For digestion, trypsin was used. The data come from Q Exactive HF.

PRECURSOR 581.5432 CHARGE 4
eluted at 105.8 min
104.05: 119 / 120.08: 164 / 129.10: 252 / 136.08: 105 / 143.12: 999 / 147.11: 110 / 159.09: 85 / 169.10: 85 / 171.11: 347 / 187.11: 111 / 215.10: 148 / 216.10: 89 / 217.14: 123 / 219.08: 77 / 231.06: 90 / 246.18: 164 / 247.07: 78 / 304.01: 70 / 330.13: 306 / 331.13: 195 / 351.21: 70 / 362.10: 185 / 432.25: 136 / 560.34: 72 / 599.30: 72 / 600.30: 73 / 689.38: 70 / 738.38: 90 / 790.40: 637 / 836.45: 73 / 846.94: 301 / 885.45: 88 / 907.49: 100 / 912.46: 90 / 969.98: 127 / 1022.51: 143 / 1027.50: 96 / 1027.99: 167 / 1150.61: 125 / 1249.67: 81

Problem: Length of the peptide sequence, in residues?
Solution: Length: 21 residues.

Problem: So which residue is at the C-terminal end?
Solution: Residue: lysine (K).

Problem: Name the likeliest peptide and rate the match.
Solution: AVVDDMISQDVKDAFEKGEVK [confident, 99%]

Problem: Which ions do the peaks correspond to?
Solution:
- immonium M, 104.05
- immonium F, 120.08
- y1-H2O, 129.10
- a2, 143.12
- y1, 147.11
- b2, 171.11
- int(VD-CO), 187.11
- int(VD), 215.10
- int(SQ), 216.10
- int(DM-CO), 219.08
- int(DD), 231.06
- y2, 246.18
- int(DM), 247.07
- int(VDD), 330.13
- int(SQD), 331.13
- int(DDM), 362.10
- y4, 432.25
- y5, 560.34
- y6, 689.38
- y13-NH3++, 738.38
- y14++, 790.40
- y7, 836.45
- y15++, 846.94
- y8, 907.49
- y16++, 912.46
- y17++, 969.98
- y9, 1022.51
- y18++, 1027.50
- y18++ iso1, 1027.99
- y10, 1150.61
- y11, 1249.67

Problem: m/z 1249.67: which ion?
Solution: The m/z 1249.67 peak is y11, meaning the last 11 residues (VKDAFEKGEVK), charge 1+.

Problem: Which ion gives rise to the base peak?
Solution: Ion a2 is the peak at m/z 143.12: the first 2 residues (AV), charge 1+, minus CO.

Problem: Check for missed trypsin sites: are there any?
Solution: The sequence shows 2: after K12 and K17.

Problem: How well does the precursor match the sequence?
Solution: Error +1.0 ppm vs. calculated m/z 581.5426.